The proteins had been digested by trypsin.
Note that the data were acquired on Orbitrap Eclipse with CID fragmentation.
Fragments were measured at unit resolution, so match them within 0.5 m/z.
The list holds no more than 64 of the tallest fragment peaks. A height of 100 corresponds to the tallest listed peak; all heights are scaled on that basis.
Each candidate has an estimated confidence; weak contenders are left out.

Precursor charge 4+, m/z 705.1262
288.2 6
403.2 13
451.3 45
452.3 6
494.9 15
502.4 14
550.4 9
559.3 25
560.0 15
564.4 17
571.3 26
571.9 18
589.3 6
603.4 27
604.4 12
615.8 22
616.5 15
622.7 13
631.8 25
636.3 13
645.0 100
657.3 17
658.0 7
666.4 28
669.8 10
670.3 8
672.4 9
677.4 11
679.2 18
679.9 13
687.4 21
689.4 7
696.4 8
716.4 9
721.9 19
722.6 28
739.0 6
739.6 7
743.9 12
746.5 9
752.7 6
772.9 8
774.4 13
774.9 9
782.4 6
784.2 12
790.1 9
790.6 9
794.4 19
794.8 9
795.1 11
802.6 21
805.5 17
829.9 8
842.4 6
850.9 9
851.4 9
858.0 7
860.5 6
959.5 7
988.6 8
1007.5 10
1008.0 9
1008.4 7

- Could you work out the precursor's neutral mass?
  2816.476 Da, obtained as 4 × (m/z − 1.00728).

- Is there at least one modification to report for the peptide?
  Yes, the following: a TMTpro tag on the N-terminus.

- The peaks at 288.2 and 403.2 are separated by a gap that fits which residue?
  The step is 115.0; aspartate (D) has residue mass 115.0 and matches it.

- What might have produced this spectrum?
    (tmtpro)-VVDALWELTESEPQAEITVDLR: 99%

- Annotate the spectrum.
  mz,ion
288.2,y2
403.2,y3
502.4,y4
603.4,y5
716.4,y6
743.9,y13^2
794.4,y14^2
850.9,y15^2
689.4,b4
802.6,b5
988.6,b6
604.4,y5 M+1

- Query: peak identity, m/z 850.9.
  The identity of the m/z 850.9 peak is y15^2: the last 15 residues (LTESEPQAEITVDLR), charge 2+.

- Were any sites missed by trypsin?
  None.

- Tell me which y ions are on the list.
  y2, y3, y4, y5, y6, y13, y14 and y15.